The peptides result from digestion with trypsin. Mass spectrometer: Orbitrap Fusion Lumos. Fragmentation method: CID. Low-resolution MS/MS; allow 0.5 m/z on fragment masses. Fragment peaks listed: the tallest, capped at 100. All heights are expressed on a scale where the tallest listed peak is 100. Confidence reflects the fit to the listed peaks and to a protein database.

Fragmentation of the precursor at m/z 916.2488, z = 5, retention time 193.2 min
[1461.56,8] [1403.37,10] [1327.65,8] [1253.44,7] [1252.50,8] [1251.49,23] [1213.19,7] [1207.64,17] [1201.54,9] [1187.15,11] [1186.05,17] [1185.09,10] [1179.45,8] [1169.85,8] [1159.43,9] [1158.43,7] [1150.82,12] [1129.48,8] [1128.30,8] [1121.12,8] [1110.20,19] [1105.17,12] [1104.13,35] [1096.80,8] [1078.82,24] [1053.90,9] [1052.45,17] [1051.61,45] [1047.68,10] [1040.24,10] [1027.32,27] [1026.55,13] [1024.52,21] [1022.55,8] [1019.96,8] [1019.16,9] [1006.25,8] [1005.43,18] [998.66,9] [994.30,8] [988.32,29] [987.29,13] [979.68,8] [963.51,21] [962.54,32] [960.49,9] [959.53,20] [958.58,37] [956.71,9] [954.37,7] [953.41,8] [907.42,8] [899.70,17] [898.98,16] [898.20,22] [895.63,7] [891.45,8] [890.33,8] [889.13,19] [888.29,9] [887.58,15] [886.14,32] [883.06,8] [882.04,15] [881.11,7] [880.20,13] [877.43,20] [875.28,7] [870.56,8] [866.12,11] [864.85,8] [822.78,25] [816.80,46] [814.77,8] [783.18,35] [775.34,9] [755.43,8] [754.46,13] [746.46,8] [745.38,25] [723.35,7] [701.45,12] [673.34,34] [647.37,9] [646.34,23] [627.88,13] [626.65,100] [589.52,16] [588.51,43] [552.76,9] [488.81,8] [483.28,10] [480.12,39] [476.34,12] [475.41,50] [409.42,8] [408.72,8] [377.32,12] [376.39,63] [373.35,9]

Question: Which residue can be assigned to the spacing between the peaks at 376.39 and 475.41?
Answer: They sit 99.02 apart, and that matches valine (V) (residue mass 99.07).

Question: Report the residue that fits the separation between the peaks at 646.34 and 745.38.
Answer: The gap comes to 99.04. The residue that fits is valine (V), residue mass 99.07.

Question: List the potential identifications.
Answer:
1. [TMT6plex]-GPVYVAC[Carbamidomethyl]QFPISLLQAC[Carbamidomethyl]SGM[Oxidation]NDPDFGYSQGNPC[Carbamidomethyl]ILVK[TMT6plex], 90%

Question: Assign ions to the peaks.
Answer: y1 = 376.39, y1 isotope = 377.32, b6++ = 408.72, y2 = 475.41, y2 isotope = 476.34, y6++ = 480.12, b3 = 483.28, y3 = 588.51, y3 isotope = 589.52, b4 = 646.34, b4 isotope = 647.37, y10++ = 673.34, y4 = 701.45, b5 = 745.38, b5 isotope = 746.46, y12++ = 783.18, y6 = 958.58, y6 isotope = 959.53, y15++ = 962.54, y8 = 1129.48, y18++ = 1150.82, b20++ = 1213.19, b9 = 1251.49, b9 isotope = 1252.50